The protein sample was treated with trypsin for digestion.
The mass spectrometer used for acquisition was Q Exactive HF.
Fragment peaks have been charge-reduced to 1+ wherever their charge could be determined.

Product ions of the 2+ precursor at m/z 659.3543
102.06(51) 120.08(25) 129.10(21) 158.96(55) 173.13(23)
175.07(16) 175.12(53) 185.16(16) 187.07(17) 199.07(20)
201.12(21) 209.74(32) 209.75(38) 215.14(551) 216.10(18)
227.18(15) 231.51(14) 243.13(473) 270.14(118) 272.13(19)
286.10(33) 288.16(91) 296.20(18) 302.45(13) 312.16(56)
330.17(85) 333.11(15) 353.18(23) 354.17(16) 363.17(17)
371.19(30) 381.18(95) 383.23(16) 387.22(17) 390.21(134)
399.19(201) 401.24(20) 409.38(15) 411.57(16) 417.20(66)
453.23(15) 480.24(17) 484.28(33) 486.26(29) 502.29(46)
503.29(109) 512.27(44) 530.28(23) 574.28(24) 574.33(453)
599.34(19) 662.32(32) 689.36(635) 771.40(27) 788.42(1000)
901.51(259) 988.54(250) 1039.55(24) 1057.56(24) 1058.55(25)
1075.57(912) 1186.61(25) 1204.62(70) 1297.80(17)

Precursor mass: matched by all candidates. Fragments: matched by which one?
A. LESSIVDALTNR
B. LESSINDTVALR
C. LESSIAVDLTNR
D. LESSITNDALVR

Choose A, LESSIVDALTNR. Matching b and y ions: 14 for A, 10 for B, 12 for C and 10 for D.

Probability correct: 0.99
Fragment assignments: 175.12 y1, 390.21 y3, 503.29 y4, 574.33 y5, 689.36 y6, 788.42 y7, 901.51 y8, 988.54 y9, 1075.57 y10, 1204.62 y11, 243.13 b2, 330.17 b3, 417.20 b4, 530.28 b5, 272.13 y2-NH3, 486.26 y4-NH3, 771.40 y7-NH3, 1057.56 y10-H2O, 1058.55 y10-NH3, 1186.61 y11-H2O, 312.16 b3-H2O, 399.19 b4-H2O, 512.27 b5-H2O, 215.14 a2, 502.29 a5, 173.13 int(SI-CO), 175.07 int(SS), 187.07 int(DA), 201.12 int(SI), 216.10 int(TN), 270.14 int(SSI-H2O), 288.16 int(SSI), 387.22 int(SSIV), 102.06 Imm-E